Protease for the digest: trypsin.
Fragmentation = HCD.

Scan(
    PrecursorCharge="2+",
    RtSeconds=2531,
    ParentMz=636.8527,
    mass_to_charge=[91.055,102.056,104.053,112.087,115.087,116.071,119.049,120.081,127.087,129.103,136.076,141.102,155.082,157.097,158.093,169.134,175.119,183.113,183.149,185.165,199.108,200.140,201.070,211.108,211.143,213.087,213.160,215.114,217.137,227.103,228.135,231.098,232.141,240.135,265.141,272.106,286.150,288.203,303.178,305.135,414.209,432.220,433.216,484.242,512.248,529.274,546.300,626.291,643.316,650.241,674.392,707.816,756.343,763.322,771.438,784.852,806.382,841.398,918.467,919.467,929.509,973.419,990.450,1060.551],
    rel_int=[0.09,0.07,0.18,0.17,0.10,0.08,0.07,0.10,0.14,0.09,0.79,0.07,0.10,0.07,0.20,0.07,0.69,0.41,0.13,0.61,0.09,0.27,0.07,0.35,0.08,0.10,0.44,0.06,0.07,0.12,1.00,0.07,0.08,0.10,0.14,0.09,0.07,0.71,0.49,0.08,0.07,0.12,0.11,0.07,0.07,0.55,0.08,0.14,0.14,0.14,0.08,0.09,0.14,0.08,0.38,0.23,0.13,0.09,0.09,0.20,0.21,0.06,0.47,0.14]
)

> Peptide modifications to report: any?
No, there is none to report.

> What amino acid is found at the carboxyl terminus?
Arginine (R)

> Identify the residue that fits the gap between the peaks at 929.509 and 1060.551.
Between the peaks lies a gap of 131.042, matching methionine (M), for which the residue mass is 131.040.

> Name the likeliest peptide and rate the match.
VLMSAPLSADLR
Conf.: 0.99

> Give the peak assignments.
{"175.12": "y1", "288.20": "y2", "674.39": "y6", "771.44": "y7", "929.51": "y9", "1060.55": "y10", "213.16": "b2", "158.09": "y1-NH3", "185.17": "a2", "484.24": "int(PLSAD)", "104.05": "immonium M", "112.09": "immonium R-NH3"}

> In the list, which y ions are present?
y1, y2, y6, y7, y9 and y10.